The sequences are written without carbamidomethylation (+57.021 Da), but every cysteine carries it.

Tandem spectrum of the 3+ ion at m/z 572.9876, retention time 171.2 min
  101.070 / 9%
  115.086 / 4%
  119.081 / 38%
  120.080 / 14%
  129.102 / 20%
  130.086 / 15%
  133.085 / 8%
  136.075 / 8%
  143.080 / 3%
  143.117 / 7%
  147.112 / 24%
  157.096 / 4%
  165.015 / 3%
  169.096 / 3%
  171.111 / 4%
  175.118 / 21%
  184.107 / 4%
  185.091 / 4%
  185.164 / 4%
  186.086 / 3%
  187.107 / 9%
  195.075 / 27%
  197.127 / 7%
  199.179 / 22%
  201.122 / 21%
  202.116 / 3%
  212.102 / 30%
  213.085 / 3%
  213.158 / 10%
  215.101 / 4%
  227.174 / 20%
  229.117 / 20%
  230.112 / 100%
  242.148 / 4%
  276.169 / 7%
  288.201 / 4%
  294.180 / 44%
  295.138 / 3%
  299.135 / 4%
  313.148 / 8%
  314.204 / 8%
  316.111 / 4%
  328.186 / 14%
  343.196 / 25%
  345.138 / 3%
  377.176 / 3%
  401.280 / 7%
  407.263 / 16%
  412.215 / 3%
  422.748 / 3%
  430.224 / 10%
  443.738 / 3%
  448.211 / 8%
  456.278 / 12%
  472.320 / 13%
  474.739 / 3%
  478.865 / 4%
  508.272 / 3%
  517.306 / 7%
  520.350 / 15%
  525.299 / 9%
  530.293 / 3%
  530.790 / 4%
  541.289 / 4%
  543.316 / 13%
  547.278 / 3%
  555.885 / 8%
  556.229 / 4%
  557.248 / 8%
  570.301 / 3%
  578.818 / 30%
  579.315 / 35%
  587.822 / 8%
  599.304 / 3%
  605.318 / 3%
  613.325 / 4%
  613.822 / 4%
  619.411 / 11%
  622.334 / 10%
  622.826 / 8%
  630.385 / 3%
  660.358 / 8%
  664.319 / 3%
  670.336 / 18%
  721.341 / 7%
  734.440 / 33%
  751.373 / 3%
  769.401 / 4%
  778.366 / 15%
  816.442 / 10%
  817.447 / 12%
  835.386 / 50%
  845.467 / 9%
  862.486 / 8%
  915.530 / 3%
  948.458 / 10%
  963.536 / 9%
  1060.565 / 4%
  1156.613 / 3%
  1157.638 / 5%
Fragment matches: 147.112: y1 +K, 294.180: y2 +F, 407.263: y3 +I, 520.350: y4 +L, 619.411: y5 +V, 734.440: y6 +D, 963.536: y8 +TQ, 587.822: y10++ +PN, 230.112: b2 +TQ, 343.196: b3 +I, 456.278: b4 +L, 543.316: b5 +S, 129.102: y1-H2O, 130.086: y1-NH3, 276.169: y2-H2O, 845.467: y7-NH3, 422.748: y7-H2O++, 1060.565: y9-NH3, 530.293: y9-H2O++, 530.790: y9-NH3++, 578.818: y10-H2O++, 579.315: y10-NH3++, 622.334: y11-H2O++, 622.826: y11-NH3++, 212.102: b2-H2O, 213.085: b2-NH3, 525.299: b5-H2O, 202.116: a2, 157.096: int SP-CO, 185.091: int SP, 185.164: int VL-CO, 187.107: int DV-CO, 199.179: int IL-CO, 201.122: int LS, 213.158: int VL, 215.101: int DV, 227.174: int IL, 242.148: int QI, 295.138: int PNT-H2O, 299.135: int SPN, 313.148: int PNT, 314.204: int ILS, 328.186: int DVL, 345.138: int TQD, 412.215: int LSPN, 556.229: int PNTQD, 101.070: immonium Q, 120.080: immonium F
Interpretation: TQILSPNTQDVLIFK
Probability correct: 99%
Mods: none
Formula: C78H129N19O24
Calculated monoisotopic mass: 1715.9458 Da
Share of listed intensity explained: 61%
Cleavages seen: 11 of 14
Taxon: Homo sapiens
Precursor neutral mass: 1715.941 Da
Residues whose order the peaks leave open: T1-Q2, P6-N7, T8-Q9

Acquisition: Sample from Homo sapiens. Sample conditions: material: colorectal tissue, microdissected cells (FFPE); clinical group: adenoma. The digestion used trypsin. MS2 fragmentation method: HCD.